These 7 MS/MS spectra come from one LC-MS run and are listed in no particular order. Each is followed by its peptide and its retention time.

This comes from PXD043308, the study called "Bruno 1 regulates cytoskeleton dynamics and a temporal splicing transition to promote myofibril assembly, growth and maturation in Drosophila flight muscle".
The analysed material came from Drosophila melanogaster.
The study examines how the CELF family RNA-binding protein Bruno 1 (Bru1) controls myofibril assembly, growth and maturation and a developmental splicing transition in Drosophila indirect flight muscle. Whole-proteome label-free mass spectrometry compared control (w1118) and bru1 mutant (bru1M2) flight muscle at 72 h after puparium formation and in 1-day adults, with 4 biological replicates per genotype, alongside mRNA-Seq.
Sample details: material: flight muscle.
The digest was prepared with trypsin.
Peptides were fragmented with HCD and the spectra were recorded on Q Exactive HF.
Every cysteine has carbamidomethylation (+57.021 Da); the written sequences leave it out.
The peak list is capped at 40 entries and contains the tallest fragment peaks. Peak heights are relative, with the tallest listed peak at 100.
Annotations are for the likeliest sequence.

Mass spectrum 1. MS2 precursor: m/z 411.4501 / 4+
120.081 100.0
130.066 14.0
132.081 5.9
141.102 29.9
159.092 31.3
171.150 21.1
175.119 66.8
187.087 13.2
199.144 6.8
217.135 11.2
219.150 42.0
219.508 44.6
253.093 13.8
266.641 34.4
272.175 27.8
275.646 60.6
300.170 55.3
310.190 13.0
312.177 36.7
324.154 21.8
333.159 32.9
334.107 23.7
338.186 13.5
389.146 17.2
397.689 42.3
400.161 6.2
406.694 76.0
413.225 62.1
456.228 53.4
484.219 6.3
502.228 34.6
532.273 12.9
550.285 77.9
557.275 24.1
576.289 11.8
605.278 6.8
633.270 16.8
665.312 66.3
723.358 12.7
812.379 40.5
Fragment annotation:
175.119	y1
312.177	y2
413.225	y3
550.285	y4
275.646	y4++
665.312	y5
333.159	y5++
812.379	y6
406.694	y6++
456.228	y7++
300.170	b2
502.228	b4
633.270	b5
532.273	y4-H2O
266.641	y4-H2O++
324.154	y5-H2O++
397.689	y6-H2O++
484.219	b4-H2O
272.175	a2
605.278	a5
171.150	internal VV-CO
199.144	internal VV
253.093	internal DH
334.107	internal SDM
389.146	internal WSD
400.161	internal FDH
120.081	immonium F
159.092	immonium W
Suggested sequence: LWSDMVVFDHTHR
P(correct): 0.99
Retention time: 54.3 min

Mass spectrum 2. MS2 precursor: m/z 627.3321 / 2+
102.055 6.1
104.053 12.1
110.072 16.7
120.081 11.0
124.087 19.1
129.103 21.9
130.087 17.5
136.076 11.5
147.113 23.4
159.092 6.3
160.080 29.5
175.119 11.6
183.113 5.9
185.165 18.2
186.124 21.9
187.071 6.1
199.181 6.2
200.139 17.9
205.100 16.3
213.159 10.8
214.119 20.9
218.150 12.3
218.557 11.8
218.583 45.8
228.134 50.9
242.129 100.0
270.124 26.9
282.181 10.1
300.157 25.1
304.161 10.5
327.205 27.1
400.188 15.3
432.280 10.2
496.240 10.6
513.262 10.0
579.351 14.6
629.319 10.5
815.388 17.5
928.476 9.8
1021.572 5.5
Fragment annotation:
147.113	y1
218.150	y2
432.280	y4
579.351	y5
1021.572	y9
129.103	y1-H2O
130.087	y1-NH3
200.139	y2-H2O
205.100	a2
104.053	immonium M
120.081	immonium F
Suggested sequence: MTTNNIFTIAK
P(correct): 0.99
Retention time: 53.8 min

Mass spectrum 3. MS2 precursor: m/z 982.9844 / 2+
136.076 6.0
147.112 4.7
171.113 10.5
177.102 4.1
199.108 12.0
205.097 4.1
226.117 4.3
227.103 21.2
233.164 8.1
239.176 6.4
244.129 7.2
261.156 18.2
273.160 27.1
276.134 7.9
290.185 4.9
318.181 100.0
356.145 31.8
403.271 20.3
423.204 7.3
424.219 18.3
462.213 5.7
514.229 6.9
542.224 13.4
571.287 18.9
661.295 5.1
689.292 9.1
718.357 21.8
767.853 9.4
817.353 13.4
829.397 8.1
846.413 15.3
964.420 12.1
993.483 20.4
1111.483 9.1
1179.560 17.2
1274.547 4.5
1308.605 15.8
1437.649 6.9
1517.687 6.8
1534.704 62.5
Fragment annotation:
147.112	y1
261.156	y2
424.219	y3
571.287	y4
718.357	y5
846.413	y6
993.483	y7
1179.560	y8
1308.605	y9
1437.649	y10
1534.704	y11
767.853	y11++
171.113	b2
318.181	b3
244.129	y2-NH3
290.185	a3
177.102	internal GF-CO
199.108	internal PE-CO
205.097	internal GF
227.103	internal PE
276.134	internal FQ
356.145	internal PEE
423.204	internal FQF
462.213	internal WFQ
542.224	internal PEEW
689.292	internal PEEWF
817.353	internal PEEWFQ
136.076	immonium Y
Suggested sequence: LGFLPEEWFQFFYNK
P(correct): 0.99
Retention time: 91.9 min

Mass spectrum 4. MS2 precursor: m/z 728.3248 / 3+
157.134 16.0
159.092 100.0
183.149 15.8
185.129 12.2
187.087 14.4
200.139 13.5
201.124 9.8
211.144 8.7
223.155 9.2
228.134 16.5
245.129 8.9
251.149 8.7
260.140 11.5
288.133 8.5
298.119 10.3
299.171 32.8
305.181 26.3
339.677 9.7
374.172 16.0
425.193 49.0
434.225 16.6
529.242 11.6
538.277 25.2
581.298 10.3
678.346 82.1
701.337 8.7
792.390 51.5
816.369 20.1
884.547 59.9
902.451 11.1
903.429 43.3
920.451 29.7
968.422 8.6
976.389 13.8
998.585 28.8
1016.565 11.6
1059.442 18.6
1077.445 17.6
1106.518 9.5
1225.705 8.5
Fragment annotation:
305.181	y3
434.225	y4
581.298	y5
678.346	y6
339.677	y6++
792.390	y7
920.451	y8
1106.518	y9
288.133	b2
425.193	b3
538.277	b4
701.337	b5
816.369	b6
976.389	b7
1077.445	b8
200.139	y2-H2O
201.124	y2-NH3
902.451	y8-H2O
903.429	y8-NH3
1059.442	b8-H2O
260.140	a2
223.155	internal HI-CO
245.129	internal PF
251.149	internal HI
374.172	internal PFE
529.242	internal HIYD
159.092	immonium W
Suggested sequence: TWHIYDCTWQNPFESAK
P(correct): 0.99
Retention time: 65.2 min

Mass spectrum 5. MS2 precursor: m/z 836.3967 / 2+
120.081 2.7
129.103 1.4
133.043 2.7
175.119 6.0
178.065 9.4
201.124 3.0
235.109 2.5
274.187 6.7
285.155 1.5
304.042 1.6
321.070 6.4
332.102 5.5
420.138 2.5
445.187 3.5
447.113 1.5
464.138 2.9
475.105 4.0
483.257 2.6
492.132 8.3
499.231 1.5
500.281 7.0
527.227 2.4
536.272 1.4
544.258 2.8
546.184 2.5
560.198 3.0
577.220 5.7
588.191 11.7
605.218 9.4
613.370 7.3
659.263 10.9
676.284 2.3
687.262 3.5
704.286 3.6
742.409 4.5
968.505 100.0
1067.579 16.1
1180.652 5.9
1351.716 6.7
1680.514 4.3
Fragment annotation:
175.119	y1
274.187	y2
500.281	y4
613.370	y5
742.409	y6
968.505	y8
1067.579	y9
1180.652	y10
1351.716	y12
321.070	b2
492.132	b4
605.218	b5
704.286	b6
483.257	y4-NH3
475.105	b4-NH3
588.191	b5-NH3
687.262	b6-NH3
133.043	a1
464.138	a4
577.220	a5
285.155	internal GNL
332.102	internal CGN
445.187	internal CGNL
Suggested sequence: CCGNLVPEELPEVR
P(correct): 0.99
Retention time: 55.4 min

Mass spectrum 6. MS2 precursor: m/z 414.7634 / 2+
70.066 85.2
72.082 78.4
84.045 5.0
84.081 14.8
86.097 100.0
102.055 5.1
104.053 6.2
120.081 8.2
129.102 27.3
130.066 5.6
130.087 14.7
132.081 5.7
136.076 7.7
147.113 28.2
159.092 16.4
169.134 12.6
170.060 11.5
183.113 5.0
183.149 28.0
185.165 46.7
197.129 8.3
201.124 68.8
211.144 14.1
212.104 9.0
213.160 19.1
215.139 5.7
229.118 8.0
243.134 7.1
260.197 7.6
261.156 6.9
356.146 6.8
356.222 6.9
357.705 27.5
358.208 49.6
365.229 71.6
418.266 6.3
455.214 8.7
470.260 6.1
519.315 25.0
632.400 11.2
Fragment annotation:
147.113	y1
260.197	y2
418.266	y4
519.315	y5
632.400	y6
365.229	y7++
197.129	b2
129.102	y1-H2O
130.087	y1-NH3
201.124	y4-NH3++
356.222	y7-H2O++
169.134	a2
183.149	internal PL-CO
211.144	internal PL
215.139	internal LT
470.260	internal PLTSA
70.066	immonium P
72.082	immonium V
84.081	immonium K-NH3
86.097	immonium L/I
Suggested sequence: VPLTSALK
P(correct): 0.99
Retention time: 40.0 min

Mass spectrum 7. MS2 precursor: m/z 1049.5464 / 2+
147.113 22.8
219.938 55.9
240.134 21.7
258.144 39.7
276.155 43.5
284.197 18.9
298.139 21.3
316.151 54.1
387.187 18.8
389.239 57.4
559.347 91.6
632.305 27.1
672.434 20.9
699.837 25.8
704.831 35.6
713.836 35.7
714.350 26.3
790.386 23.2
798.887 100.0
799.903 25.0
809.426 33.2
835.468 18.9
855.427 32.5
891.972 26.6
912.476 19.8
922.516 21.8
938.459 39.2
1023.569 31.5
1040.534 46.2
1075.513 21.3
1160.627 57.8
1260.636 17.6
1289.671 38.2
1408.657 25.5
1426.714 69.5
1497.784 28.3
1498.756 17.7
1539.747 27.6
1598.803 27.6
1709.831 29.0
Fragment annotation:
147.113	y1
276.155	y2
389.239	y3
559.347	y5
672.434	y6
922.516	y8
1023.569	y9
1160.627	y10
1289.671	y11
1426.714	y12
1497.784	y13
1598.803	y14
799.903	y14++
891.972	y16++
316.151	b3
809.426	b8
938.459	b9
1075.513	b10
632.305	b12++
713.836	b13++
1539.747	b14
798.887	b15++
1709.831	b16
855.427	b16++
258.144	y2-H2O
298.139	b3-H2O
1408.657	b13-H2O
704.831	b13-H2O++
1040.534	precursor-H2O++
284.197	internal IGL
387.187	internal SDLA
Suggested sequence: LSDLATAHEHTSYIGLLEK
P(correct): 0.98
Retention time: 52.0 min